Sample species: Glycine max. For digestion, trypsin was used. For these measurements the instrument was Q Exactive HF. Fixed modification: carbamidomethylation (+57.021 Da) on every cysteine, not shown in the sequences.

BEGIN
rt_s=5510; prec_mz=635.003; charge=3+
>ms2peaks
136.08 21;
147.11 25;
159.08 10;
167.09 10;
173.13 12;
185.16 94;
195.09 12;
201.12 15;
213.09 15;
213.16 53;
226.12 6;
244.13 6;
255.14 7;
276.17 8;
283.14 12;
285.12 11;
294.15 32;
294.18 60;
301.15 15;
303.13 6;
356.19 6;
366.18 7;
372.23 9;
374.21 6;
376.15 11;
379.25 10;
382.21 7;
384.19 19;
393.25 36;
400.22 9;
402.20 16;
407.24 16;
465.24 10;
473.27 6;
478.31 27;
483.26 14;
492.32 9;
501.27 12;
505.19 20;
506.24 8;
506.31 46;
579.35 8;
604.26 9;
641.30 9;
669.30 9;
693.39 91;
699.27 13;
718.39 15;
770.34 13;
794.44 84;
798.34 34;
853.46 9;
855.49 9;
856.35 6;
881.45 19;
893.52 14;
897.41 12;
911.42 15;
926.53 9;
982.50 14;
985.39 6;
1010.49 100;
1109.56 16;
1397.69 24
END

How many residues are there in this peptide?
The peptide has 18 residues.

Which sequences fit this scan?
{"VLVGHPDYEVTGGSVVFK": "very strong, 99%"}

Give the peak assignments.
b9 1010.49 | a2 185.16 | y7 693.39 | y8 794.44 | y2 294.18 | b2 213.16 | b5 506.31 | y3 393.25 | internal VGH 294.15 | a5 478.31 | y1 147.11 | y13 1397.69 | imm(Y) 136.08 | internal PDYE 505.19 | b8 881.45 | b10 1109.56 | internal LVGH 407.24 | internal PD 213.09 | internal VT 201.12 | internal GGSV 301.15 | b7 718.39 | a9 982.50 | y9 893.52 | internal GH 195.09 | internal VT-CO 173.13 | internal PDY 376.15 | internal TG 159.08 | internal GH-CO 167.09 | y4 492.32 | internal PDYEV 604.26 | a8 853.46 | y2-H2O 276.17 | y5 579.35 | internal GSV-H2O 226.12 | internal GSV 244.13 | internal TGGS 303.13

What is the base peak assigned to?
The peak at m/z 1010.49 comes from b9, that is, the first 9 residues (VLVGHPDYE), charge 1+.

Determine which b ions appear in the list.
b2, b5, b7, b8, b9 and b10.

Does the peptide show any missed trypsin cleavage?
Missed cleavages: none.

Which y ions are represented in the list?
y1, y2, y3, y4, y5, y7, y8, y9 and y13.